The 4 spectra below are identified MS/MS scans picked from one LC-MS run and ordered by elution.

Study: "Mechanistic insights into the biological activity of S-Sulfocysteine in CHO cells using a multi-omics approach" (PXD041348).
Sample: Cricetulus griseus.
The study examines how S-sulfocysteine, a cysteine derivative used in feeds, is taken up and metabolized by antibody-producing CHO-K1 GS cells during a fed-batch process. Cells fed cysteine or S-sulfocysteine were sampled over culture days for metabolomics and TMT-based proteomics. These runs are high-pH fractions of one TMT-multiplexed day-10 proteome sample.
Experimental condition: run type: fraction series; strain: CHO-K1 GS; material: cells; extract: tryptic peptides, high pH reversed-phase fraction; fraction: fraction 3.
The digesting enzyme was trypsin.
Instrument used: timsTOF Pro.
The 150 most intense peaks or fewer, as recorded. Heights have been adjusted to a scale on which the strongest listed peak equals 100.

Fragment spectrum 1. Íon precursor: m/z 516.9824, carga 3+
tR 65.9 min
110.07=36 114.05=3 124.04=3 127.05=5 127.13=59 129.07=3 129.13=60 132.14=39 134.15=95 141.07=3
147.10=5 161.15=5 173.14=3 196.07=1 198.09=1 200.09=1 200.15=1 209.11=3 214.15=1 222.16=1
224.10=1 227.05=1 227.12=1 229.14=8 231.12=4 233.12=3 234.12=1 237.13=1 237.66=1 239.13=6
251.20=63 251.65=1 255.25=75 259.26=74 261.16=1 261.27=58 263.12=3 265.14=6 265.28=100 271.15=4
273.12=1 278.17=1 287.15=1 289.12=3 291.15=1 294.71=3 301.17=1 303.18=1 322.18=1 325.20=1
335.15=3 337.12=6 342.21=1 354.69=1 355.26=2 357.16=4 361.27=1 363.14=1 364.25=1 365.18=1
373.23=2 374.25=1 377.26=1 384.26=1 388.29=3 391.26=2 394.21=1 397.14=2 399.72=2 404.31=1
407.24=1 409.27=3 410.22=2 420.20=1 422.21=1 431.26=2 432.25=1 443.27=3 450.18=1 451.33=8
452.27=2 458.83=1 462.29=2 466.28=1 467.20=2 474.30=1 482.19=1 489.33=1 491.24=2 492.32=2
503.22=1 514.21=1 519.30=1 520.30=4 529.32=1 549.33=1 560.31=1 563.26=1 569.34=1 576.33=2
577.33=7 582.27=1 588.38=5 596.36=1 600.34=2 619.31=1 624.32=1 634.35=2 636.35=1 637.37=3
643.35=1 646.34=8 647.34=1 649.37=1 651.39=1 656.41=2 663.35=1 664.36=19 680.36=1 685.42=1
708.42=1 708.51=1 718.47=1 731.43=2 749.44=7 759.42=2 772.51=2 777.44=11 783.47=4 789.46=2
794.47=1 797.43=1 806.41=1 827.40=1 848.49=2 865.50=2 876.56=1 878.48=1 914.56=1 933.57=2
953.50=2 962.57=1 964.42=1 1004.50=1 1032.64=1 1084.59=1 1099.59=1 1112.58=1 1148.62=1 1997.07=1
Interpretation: (tmtpro)-SQGSLALHK(tmtpro)
Est. probability: 0.98
Competing matches: none found
Calculated mass: 1547.9281 Da
Intensity explained: 39%
Bond coverage: 7 of 8
Precursor neutral mass: 1547.925 Da
Residues the ladder does not order: S1-Q2
Interpreted peaks: y1 at 451.33; y2 at 588.38; y4 at 772.51; b2 at 520.30; b3 at 577.33; b4 at 664.36; b5 at 777.44; b6 at 848.49; b3-NH3 at 560.31; b4-H2O at 646.34; b5-H2O at 759.42; a1 at 364.25; a2 at 492.32; a3 at 549.33; a5 at 749.44; immonium H at 110.07; tag reporter at 127.13; tag reporter at 129.13; tag reporter at 132.14; tag reporter at 134.15; b4-H2O iso1 at 647.34

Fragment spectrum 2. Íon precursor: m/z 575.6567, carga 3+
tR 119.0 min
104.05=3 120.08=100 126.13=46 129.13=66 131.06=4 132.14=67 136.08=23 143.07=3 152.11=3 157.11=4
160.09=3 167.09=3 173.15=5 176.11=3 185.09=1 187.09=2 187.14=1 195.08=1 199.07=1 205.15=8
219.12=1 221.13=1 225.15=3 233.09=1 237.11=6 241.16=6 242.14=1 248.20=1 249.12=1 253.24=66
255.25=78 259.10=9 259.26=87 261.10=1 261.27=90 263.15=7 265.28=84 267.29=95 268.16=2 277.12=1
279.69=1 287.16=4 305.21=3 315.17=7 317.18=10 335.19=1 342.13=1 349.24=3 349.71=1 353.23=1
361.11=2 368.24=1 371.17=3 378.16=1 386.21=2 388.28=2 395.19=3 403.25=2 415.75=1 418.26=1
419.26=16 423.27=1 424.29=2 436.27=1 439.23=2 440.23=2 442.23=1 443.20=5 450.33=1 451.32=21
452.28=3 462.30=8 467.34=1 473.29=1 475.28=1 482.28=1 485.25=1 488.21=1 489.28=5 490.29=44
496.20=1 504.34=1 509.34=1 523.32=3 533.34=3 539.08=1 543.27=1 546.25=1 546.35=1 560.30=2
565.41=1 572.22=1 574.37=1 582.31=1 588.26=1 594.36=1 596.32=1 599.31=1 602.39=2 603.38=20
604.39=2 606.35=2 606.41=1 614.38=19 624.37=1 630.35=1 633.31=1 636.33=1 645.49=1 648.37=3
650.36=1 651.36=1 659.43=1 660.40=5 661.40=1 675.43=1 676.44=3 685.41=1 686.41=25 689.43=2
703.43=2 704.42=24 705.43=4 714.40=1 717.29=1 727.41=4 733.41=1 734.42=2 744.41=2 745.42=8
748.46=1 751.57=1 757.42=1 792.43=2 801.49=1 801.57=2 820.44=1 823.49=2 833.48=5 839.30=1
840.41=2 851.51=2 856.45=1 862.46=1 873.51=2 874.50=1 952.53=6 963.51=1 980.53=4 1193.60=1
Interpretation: (tmtpro)-NALTFEMYK(tmtpro)
Est. probability: 0.99
Competing matches: none found
Calculated mass: 1723.9464 Da
Intensity explained: 41%
Bond coverage: 7 of 8
Precursor neutral mass: 1723.948 Da
Residues the ladder does not order: F5-E6
Interpreted peaks: y1 at 451.32; y2 at 614.38; y3 at 745.42; b1 at 419.26; b2 at 490.29; b3 at 603.38; b4 at 704.42; b6 at 980.53; y3-H2O at 727.41; y4-H2O at 856.45; b4-H2O at 686.41; b5-H2O at 833.48; b6-NH3 at 963.51; a2 at 462.30; a6 at 952.53; int(TFE) at 378.16; immonium M at 104.05; immonium F at 120.08; immonium Y at 136.08; intact tag at 305.21; tag reporter at 126.13; tag reporter at 129.13; tag reporter at 132.14; b3 iso1 at 604.39; b4 iso1 at 705.43

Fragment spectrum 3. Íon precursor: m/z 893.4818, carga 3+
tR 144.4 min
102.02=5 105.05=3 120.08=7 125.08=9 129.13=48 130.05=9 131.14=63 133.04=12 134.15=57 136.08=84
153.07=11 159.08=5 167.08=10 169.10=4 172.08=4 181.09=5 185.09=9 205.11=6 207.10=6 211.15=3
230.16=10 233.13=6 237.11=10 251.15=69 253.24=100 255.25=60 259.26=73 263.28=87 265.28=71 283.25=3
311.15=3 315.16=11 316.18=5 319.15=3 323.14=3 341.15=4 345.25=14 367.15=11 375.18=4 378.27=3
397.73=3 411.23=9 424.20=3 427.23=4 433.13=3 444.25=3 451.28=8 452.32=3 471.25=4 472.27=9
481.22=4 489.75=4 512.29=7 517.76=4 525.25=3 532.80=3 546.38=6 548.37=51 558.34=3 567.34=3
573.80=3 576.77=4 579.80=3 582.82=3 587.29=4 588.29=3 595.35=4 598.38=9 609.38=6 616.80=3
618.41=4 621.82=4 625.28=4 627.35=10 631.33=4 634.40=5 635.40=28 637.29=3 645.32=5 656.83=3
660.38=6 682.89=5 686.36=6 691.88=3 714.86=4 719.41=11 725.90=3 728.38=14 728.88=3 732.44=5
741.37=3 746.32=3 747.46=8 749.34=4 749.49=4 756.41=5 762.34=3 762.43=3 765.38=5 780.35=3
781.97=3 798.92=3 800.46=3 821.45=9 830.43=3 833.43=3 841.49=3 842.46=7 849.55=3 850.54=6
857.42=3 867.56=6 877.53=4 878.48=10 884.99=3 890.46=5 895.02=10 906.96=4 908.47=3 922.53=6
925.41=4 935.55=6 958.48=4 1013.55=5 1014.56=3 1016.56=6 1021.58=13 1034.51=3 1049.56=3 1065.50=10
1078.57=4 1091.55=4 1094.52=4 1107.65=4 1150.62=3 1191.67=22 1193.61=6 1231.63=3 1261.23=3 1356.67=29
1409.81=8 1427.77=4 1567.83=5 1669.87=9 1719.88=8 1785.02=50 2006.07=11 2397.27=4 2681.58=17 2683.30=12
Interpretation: (tmtpro)-QYPQSIGDYVLTC(cam)TLSPK(tmtpro)
Est. probability: 0.90
Competing matches: none found
Calculated mass: 2677.4282 Da
Intensity explained: 24%
Bond coverage: 8 of 17
Precursor neutral mass: 2677.424 Da
Residues the ladder does not order: Q1-Q4, I6-G7, V10-T12, C13-L15, P17-K18
Interpreted peaks: y2 at 548.37; y3 at 635.40; b4 at 821.45; b5 at 908.47; b7 at 1078.57; b8 at 1193.61; b9 at 1356.67; b12 at 1669.87; b5-H2O at 890.46; immonium Y at 136.08; tag reporter at 129.13; tag reporter at 131.14; tag reporter at 134.15

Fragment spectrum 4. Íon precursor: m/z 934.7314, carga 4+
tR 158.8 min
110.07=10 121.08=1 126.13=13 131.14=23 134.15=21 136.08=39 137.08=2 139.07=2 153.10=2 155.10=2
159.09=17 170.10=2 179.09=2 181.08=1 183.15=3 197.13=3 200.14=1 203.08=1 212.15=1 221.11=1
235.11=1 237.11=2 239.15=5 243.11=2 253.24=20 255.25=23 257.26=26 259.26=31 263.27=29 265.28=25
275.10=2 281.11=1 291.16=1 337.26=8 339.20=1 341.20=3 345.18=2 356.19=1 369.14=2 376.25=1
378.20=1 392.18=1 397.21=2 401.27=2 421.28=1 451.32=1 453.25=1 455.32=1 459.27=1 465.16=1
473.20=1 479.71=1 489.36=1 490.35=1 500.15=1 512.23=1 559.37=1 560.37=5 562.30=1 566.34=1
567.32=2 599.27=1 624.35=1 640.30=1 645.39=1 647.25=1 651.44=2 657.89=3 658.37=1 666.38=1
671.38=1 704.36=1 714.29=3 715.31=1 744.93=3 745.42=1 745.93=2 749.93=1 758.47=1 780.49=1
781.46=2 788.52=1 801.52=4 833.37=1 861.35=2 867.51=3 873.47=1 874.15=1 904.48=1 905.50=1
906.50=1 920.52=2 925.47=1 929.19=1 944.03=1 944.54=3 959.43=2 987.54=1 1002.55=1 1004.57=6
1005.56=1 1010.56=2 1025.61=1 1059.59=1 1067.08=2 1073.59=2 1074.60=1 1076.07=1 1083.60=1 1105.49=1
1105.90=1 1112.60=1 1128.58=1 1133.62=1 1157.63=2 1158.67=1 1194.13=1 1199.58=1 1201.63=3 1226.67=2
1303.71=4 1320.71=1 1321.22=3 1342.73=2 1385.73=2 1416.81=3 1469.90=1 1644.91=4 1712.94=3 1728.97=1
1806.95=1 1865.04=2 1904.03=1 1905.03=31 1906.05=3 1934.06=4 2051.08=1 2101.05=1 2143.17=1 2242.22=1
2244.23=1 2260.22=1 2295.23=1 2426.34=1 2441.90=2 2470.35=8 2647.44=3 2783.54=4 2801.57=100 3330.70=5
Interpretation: (ac)-SYIPVAEDSDFPIQNLPYGVFSTQSHPK(tmtpro)PR
Est. probability: 0.90
Competing matches: none found
Calculated mass: 3734.8905 Da
Intensity explained: 28%
Bond coverage: 9 of 29
Precursor neutral mass: 3734.896 Da
Residues the ladder does not order: S1-I3, P4-F11, P12-I13, Q14-L16, G19-F21, S22-Q24, S25-H26, P27-R30
Interpreted peaks: y4 at 801.52; y4++ at 401.27; y6 at 1025.61; y9++ at 671.38; y12 at 1644.91; y13++ at 904.48; y14 at 1905.03; y17 at 2260.22; y19 at 2470.35; y27 at 3330.70; y17-H2O at 2242.22; y19-H2O++ at 1226.67; b2-H2O at 275.10; a3 at 378.20; int(PIQ) at 339.20; int(IQN) at 356.19; int(PVAE) at 397.21; int(PIQN) at 453.25; int(DSDF) at 465.16; int(PVAED) at 512.23; int(PVAEDS) at 599.27; immonium H at 110.07; immonium Y at 136.08; tag reporter at 126.13; tag reporter at 131.14; tag reporter at 134.15; immonium Y iso1 at 137.08
Apparently also in the isolation window: (tmtpro)-ALAPTWEQLALGLEHSETVK(tmtpro) (3+, m/z 934.52): y1 at 451.32; b3 at 560.37; b5 at 758.47; y5 at 867.51; y6 at 1004.57; b7 at 1073.59; y9 at 1303.71; y13 at 1728.97